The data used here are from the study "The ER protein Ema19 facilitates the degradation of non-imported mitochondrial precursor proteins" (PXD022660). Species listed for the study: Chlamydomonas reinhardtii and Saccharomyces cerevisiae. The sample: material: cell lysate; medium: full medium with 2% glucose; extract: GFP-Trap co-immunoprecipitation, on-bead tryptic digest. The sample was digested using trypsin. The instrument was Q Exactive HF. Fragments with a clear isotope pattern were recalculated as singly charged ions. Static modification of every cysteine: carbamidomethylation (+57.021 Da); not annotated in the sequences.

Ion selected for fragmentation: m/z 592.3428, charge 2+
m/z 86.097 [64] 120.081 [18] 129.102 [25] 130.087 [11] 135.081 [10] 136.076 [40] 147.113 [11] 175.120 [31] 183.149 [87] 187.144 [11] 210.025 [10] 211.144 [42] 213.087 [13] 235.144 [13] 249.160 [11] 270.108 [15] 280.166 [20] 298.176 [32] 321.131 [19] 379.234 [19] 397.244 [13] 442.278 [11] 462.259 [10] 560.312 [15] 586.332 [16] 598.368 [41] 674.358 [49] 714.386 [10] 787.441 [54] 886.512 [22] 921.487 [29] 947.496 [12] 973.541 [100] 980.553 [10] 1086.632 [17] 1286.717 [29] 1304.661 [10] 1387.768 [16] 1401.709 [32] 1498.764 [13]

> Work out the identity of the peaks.
y1 +R (175.120), y5 (560.312), y6 +N (674.358), y7 +I (787.441), y8 +V (886.512), y9 +S (973.541), y10 +L (1086.632), b2 +PL (211.144), b3 +S (298.176), b4 +V (397.244), b3-H2O (280.166), b4-H2O (379.234), a2 (183.149), imm L/I (86.097)

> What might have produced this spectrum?
1) PLSVINVSAQR 0.99

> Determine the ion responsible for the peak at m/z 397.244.
At m/z 397.244 the ion is b4, which denotes the first 4 residues (PLSV), charge 1+.

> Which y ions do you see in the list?
y1, y5, y6, y7, y8, y9 and y10.

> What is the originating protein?
Small ribosomal subunit protein eS17B (RPS17B, P14127, Saccharomyces cerevisiae), residues 118 to 128 (not unique: other genes encoding it, 1).

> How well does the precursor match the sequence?
Computed m/z 592.3433, giving -0.9 ppm error.